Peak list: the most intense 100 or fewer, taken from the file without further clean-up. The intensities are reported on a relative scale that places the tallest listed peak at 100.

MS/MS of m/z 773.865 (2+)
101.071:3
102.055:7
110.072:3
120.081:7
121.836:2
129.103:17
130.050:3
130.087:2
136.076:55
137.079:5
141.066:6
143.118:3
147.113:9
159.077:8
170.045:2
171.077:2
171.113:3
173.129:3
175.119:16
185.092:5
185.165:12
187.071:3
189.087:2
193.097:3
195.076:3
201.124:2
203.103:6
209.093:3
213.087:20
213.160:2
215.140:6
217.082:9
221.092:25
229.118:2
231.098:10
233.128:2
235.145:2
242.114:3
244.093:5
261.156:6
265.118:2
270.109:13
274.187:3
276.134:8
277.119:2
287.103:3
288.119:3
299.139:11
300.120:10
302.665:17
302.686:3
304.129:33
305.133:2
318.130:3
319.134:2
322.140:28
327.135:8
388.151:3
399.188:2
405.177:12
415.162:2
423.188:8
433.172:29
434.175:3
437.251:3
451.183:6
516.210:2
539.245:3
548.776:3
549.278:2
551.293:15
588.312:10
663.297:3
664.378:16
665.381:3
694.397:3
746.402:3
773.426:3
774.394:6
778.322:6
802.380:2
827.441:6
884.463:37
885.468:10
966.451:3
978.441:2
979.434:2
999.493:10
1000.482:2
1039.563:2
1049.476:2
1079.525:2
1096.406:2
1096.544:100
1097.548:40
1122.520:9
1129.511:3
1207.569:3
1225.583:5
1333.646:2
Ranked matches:
1. YGTEPDGYINYVR, high
Modified residues: none; Backbone bonds with an ion: 11 of 12; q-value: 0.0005; Precursor neutral mass: 1545.715 Da; Order not fixed by the main ion series: Y1-G2
Matched peaks: {"1096.544": "y9", "136.076": "imm. Y", "1097.548": "y9 iso1", "884.463": "y7", "304.129": "b3-H2O", "433.172": "b4-H2O", "322.140": "b3", "221.092": "b2", "213.087": "int PD", "175.119": "y1", "664.378": "y5", "551.293": "y4", "270.109": "int PDG", "885.468": "y7 iso1", "231.098": "int TE", "999.493": "y8", "159.077": "int GT", "423.188": "a4", "102.055": "imm. E", "203.103": "int TE-CO", "141.066": "int GT-H2O", "827.441": "y6", "451.183": "b4", "1225.583": "y10", "137.079": "imm. Y iso1", "185.092": "int PD-CO", "548.776": "y9(2+)", "274.187": "y2", "437.251": "y3", "288.119": "int GTE", "434.175": "b4-H2O iso1", "193.097": "a2", "1207.569": "y10-H2O", "665.381": "y5 iso1", "549.278": "y9(2+) iso1", "305.133": "b3-H2O iso1", "1079.525": "y9-NH3"}

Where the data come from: Proteins were cut into peptides with trypsin. The mass spectrometer used was Q Exactive HF, with HCD as the fragmentation method.